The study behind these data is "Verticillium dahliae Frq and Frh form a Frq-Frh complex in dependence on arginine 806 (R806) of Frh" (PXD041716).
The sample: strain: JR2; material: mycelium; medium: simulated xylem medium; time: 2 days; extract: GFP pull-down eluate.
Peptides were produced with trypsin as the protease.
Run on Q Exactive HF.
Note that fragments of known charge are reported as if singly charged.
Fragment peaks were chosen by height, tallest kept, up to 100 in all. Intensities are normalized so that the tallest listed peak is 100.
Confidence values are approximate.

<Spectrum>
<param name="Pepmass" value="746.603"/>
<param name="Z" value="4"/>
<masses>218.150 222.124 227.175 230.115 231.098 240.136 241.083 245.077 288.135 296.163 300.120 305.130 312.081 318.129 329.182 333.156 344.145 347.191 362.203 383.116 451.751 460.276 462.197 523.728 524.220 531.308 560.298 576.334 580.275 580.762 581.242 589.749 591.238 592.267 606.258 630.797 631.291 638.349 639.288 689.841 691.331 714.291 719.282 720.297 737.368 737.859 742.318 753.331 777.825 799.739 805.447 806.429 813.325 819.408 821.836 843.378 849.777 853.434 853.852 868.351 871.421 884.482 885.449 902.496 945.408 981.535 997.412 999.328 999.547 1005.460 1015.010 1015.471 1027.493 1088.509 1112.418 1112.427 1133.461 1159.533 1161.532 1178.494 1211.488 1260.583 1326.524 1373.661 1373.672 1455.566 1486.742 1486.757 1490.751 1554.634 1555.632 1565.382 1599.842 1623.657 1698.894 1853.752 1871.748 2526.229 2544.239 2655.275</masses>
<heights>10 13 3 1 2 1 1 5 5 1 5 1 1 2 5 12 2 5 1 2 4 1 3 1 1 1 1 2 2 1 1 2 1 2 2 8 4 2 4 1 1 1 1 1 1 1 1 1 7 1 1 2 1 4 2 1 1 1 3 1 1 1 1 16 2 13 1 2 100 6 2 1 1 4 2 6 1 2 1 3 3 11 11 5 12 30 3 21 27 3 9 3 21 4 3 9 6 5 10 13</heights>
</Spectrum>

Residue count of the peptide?
Residues: 26.

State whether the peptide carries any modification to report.
Nope.

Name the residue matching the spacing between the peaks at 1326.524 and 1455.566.
The two peaks differ by 129.042; this matches glutamate (E), residue mass 129.043.

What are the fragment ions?
362.203 = y3, 576.334 = y5, 805.447 = y7, 902.496 = y8, 451.751 = y8^2, 999.547 = y9, 753.331 = b6, 868.351 = b7, 997.412 = b8, 1112.427 = b9, 1211.488 = b10, 606.258 = b10^2, 1326.524 = b11, 1455.566 = b12, 1554.634 = b13, 777.825 = b13^2, 1871.748 = b16, 884.482 = y8-H2O, 981.535 = y9-H2O, 719.282 = b12-H2O^2, 1623.657 = b14-H2O, 1853.752 = b16-H2O, 230.115 = TQ internal, 231.098 = TE internal, 245.077 = DE internal, 296.163 = PPT internal, 300.120 = STE-H2O internal, 318.129 = STE internal, 329.182 = ITN internal, 344.145 = EDV internal, 638.349 = PPTQTI internal

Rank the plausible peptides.
* KHDWADDEDVDEVSTELPPTQTITNK [near certain, 99%]

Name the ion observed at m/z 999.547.
m/z 999.547 is labelled y9, which refers to the last 9 residues (PPTQTITNK), charge 1+.

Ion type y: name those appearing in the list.
y3, y5, y7, y8 and y9.

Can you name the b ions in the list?
b6, b7, b8, b9, b10, b11, b12, b13 and b16.

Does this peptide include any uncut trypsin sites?
1, located after K1.